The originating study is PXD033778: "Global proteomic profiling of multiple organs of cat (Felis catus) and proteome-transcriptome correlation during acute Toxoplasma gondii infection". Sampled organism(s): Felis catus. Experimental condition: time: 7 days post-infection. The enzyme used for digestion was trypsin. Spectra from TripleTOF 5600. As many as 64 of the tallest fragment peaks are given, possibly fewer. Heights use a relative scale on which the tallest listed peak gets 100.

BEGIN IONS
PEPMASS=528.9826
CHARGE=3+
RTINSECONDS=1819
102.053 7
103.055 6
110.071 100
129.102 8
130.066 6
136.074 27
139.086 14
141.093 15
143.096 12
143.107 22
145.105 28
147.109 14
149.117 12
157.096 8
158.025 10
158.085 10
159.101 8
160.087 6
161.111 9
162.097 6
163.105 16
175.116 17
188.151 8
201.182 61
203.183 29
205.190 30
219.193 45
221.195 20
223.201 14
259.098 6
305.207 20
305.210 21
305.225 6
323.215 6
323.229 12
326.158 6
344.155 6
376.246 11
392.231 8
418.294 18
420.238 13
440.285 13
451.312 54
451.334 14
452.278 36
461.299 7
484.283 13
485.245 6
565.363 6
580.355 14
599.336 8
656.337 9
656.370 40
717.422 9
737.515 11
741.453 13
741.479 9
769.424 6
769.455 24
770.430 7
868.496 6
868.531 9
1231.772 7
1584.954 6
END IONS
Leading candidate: [iTRAQ8plex]-FFGLVHEK[iTRAQ8plex], firm
Theoretical neutral mass: 1583.9285 Da
Mass error: -1.6 ppm
Bond coverage: 6 of 7
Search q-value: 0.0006
From protein: FAST kinase domain-containing protein 4 (TBRG4, A0ABI7XE59)
Location: 388-395
Precursor neutral mass: 1583.926 Da
Ions assigned: 102.053 [imm(E)]; 110.071 [imm(H)]; 305.210 [tag ion]; 451.312 [y1]; 452.278 [b1]; 580.355 [y2]; 656.370 [b3]; 717.422 [y3]; 769.455 [b4]; 868.531 [b5]